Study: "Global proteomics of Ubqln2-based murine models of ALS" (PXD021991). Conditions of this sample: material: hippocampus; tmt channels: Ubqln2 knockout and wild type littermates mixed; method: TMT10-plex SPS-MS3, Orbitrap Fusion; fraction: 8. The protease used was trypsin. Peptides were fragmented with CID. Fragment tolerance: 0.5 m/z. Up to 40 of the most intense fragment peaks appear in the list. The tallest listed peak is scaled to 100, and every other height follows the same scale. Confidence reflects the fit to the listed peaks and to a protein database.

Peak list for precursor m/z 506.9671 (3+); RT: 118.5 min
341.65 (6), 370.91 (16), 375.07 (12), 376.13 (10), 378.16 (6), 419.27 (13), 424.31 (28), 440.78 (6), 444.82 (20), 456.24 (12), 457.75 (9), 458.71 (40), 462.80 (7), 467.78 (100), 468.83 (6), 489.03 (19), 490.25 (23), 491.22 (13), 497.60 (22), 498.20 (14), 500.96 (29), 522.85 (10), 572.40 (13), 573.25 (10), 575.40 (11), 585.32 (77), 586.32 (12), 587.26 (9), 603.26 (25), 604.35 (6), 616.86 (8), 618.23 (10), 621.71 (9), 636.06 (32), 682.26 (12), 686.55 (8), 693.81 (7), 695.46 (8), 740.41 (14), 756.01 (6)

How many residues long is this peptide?
11 residues in total.

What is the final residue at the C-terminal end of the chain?
Arginine, written R.

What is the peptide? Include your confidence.
(tmt)-LIEPPHIDSLR (secure)

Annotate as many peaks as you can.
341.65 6 unknown
370.91 16 y6^2
375.07 12 y3
376.13 10 unknown
378.16 6 unknown
419.27 13 y7^2
424.31 28 unknown
440.78 6 unknown
444.82 20 unknown
456.24 12 b2
457.75 9 unknown
458.71 40 b6^2
462.80 7 unknown
467.78 100 y8^2
468.83 6 unknown
489.03 19 unknown
490.25 23 y4
491.22 13 unknown
497.60 22 unknown
498.20 14 unknown
500.96 29 p-18^3
522.85 10 unknown
572.40 13 unknown
573.25 10 unknown
575.40 11 unknown
585.32 77 b3
586.32 12 b3 isotope
587.26 9 unknown
603.26 25 y5
604.35 6 y5 isotope
616.86 8 unknown
618.23 10 unknown
621.71 9 unknown
636.06 32 unknown
682.26 12 b4
686.55 8 unknown
693.81 7 unknown
695.46 8 unknown
740.41 14 y6
756.01 6 unknown

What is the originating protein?
Putative ATP-dependent RNA helicase DHX57 (Dhx57, Q6P5D3, Mus musculus), residues 1026 to 1036.

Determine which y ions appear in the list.
y3, y4, y5, y6, y7 and y8.

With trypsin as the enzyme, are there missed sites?
Zero.

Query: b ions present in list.
b2, b3, b4 and b6.